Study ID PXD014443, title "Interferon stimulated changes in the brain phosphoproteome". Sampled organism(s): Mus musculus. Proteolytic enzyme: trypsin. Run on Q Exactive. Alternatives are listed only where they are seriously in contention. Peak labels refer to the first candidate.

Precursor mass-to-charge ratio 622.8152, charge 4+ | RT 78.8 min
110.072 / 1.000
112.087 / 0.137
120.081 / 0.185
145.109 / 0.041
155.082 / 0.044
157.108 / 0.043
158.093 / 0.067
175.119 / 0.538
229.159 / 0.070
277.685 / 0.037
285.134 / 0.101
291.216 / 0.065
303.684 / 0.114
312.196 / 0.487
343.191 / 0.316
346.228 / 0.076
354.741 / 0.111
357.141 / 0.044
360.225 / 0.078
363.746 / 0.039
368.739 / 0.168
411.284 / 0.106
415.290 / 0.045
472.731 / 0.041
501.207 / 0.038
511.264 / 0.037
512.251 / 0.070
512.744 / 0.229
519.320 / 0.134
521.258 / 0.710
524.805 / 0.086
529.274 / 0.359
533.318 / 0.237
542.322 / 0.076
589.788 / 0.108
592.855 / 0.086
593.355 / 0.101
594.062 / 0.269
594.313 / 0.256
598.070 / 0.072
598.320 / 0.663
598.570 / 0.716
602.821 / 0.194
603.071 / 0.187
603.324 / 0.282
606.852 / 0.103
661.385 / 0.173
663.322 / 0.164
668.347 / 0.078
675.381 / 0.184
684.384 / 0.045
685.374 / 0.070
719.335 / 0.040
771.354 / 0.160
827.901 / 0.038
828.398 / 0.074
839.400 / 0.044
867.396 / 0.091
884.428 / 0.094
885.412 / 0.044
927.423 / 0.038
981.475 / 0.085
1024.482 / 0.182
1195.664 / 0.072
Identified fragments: 175.119 -> y1 +R | 529.274 -> y4 +PQE | 685.374 -> y5 +R | 343.191 -> y5++ | 472.731 -> y8++ +GSD | 521.258 -> y9++ +P | 589.788 -> y10++ +H | 663.322 -> y11++ +F | 771.354 -> y13++ +SE | 827.901 -> y14++ +L | 229.159 -> b2++ +[iTRAQ4plex]-RR | 277.685 -> b3++ +P | 157.108 -> y1-H2O | 158.093 -> y1-NH3 | 511.264 -> y4-H2O | 512.251 -> y4-NH3 | 668.347 -> y5-NH3 | 927.423 -> y8-NH3 | 1024.482 -> y9-NH3 | 512.744 -> y9-NH3++ | 719.335 -> y12-NH3++ | 312.196 -> b4-H3PO4++ | 368.739 -> b5-H3PO4++ | 533.318 -> b8-H3PO4++ | 606.852 -> b9-H3PO4++ | 675.381 -> b10-H3PO4++ | 598.320 -> precursor-H3PO4++++ | 155.082 -> internal-PG | 285.134 -> internal-FH | 357.141 -> internal-PGSD | 501.207 -> internal-SEFH | 110.072 -> imm H | 112.087 -> imm R-NH3 | 120.081 -> imm F | 145.109 -> intact tag | 598.570 -> precursor-H3PO4++++ M+1 | 828.398 -> y14++ M+1
Candidates, best first:
- [iTRAQ4plex]-RRPS[Phospho]LLSEFHPGSDRPQER: 99%
Chemical formula: C100[13C]3H167N35[15N]O34P; Calculated monoisotopic mass: 2487.2254 Da; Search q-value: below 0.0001; Source protein: Nuclear receptor corepressor 1 (Ncor1, Q60974); Position in protein: 67-85; Species: Mus musculus